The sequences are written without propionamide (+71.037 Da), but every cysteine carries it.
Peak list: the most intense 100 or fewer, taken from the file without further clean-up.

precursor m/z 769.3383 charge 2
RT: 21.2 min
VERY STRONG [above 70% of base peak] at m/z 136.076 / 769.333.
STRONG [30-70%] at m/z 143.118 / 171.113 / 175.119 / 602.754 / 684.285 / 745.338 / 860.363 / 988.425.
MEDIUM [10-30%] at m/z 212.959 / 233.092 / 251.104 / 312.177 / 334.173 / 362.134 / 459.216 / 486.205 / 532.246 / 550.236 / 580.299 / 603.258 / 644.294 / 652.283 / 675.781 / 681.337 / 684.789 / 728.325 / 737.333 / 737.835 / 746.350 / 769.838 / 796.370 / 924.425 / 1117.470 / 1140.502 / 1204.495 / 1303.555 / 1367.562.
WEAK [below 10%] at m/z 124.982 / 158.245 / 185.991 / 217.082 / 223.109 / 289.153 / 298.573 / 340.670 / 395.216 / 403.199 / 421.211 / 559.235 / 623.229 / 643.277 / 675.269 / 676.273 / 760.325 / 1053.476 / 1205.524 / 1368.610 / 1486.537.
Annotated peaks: Imm-Y 136.076; p²⁺ 769.333; y11²⁺ 684.285; y6 745.338; y8 988.425; a2 143.118; b2 171.113; y7 860.363; y10²⁺ 602.754; y1 175.119; y11²⁺ isotope 684.789; y10 1204.495; y5 644.294; y8-CH4SO 924.425; y11 1367.562; y9 1117.470; y2 312.177; y10-CH4SO 1140.502; y7-CH4SO 796.370; y11-NH3²⁺ 675.781; y6-CH4SO 681.337; y3 459.216; p²⁺ isotope 769.838; y11-CH4SO²⁺ 652.283; y9-H2O²⁺ 550.236; YS internal 251.104; YS-H2O internal 233.092; y10²⁺ isotope 603.258; y8-NH3²⁺ 486.205; b3 334.173; b5-H2O 532.246; y9-CH4SO 1053.476; p-H2O²⁺ 760.325; b4-H2O 403.199; y9²⁺ 559.235; b4 421.211; y3-CH4SO 395.216; SE internal 217.082; YS-CO internal 223.109
Ranked matches:
1. AVYSEQDTGQM(ox)HR: 99%
Modifications: oxidation on M11; Molecular formula: C62H96N20O24S; Cleavages seen: 10 of 12; Neutral mass: 1536.662 Da; Peptide ends: one end was not made by the enzyme; Order not shown by the fragments: A1-V2, G9-Q10

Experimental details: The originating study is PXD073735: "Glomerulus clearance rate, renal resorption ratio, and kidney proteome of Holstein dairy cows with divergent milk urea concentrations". In terms of species, the sample is from Bos taurus. The sample: strain: German Holstein; material: kidney cortex and medulla; medium: total mixed ration, 15% crude protein. Protease used: trypsin. Mass spectrometer used: Q Exactive HF.